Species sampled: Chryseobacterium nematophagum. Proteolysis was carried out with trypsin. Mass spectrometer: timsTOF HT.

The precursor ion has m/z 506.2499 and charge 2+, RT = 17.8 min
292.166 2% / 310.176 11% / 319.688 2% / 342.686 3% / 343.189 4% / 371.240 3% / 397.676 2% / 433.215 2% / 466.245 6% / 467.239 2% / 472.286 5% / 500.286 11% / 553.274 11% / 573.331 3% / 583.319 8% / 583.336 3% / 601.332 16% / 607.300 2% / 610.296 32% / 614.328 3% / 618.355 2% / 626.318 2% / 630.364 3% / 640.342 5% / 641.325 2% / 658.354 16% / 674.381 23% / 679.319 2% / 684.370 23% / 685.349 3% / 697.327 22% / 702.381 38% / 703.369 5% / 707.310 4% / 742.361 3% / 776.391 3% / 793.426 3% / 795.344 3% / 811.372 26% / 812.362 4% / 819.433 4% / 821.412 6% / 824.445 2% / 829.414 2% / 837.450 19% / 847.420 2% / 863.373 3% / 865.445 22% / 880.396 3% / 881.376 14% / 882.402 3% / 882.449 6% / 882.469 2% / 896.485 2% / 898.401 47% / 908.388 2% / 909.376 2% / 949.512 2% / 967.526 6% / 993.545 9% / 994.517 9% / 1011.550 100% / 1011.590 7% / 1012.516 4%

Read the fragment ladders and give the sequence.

The precursor appears at m/z 506.2499 with charge 2+; its neutral mass is 1010.485 Da.

y series from the C-terminal end, starting value H2O + H+ (19.018):
y? 466.245: +447.227 = residues not identified by this step
y? 553.274: +87.029 = S
y? 610.296: +57.022 = G
y? 697.327: +87.031 = S
y? 811.372: +114.045 = N
y? 898.401: +87.029 = S
Delta mass, final y ion to intact peptide (MH+): 113.09 = L/I

What the steps support is LSNSGS[447.227]; they leave the rest open. Leu and Ile weigh the same, so both are written L.

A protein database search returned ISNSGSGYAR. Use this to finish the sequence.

447.227 Da is GYAR, whose residues add up to 447.223.
Peptide mass: 1010.478 Da (calculated).

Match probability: 99%
Interpreted peaks: 466.245 is y4; 553.274 is y5; 610.296 is y6; 697.327 is y7; 811.372 is y8; 898.401 is y9; 679.319 is y7-H2O; 397.676 is y8-NH3^2; 880.396 is y9-H2O; 881.376 is y9-NH3